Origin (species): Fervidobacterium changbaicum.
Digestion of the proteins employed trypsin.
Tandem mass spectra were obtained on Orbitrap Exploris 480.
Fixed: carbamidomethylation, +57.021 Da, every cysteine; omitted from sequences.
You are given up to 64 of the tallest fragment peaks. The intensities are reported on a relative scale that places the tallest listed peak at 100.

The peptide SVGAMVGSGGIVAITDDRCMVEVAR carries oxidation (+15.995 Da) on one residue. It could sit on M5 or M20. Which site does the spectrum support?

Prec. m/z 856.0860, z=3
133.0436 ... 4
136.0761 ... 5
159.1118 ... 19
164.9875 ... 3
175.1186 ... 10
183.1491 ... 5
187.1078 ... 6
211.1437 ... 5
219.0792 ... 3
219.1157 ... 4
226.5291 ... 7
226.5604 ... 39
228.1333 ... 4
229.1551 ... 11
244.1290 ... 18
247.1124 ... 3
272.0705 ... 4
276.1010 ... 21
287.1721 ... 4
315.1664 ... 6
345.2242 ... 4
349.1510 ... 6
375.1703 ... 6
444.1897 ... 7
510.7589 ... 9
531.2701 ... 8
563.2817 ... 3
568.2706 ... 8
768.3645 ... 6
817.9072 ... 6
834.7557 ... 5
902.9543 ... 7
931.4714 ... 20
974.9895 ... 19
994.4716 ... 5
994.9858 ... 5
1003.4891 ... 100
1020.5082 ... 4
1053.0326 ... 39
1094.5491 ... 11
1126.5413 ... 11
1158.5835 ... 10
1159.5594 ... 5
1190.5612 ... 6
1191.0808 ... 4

SVGAM[Oxidation]VGSGGIVAITDDRCMVEVAR, modified at M5. M5, not M20, is consistent with y17 2+ at 931.4714, y19 2+ at 1003.4891 and y20 2+ at 1053.0326.

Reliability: 99%
Explained peaks:
y19 2+ 1003.49
y20 2+ 1053.03
internal GAM[Oxidation] 276.10
y17 2+ 931.47
a2 159.11
y18 2+ 974.99
b3 244.13
y21 2+ 1126.54
y21-CH4SO 2+ 1094.55
y1 175.12
y8 2+ 510.76
y9 2+ 568.27
y16 2+ 902.95
b5-H2O 444.19
y23 2+ 1190.56
internal VGAM[Oxidation] 375.17
b4 315.17
b2 187.11
y13 2+ 768.36
y14 2+ 817.91
precursor-CH4SO 3+ 834.76
y19-NH3 2+ 994.99
y19-H2O 2+ 994.47
internal M[Oxidation]V-CO 219.12
y3 345.22
imm(C(cam)) 133.04
y5 2+ 287.17
internal VGA 228.13
y8 1020.51
internal M[Oxidation]V 247.11
internal AM[Oxidation] 219.08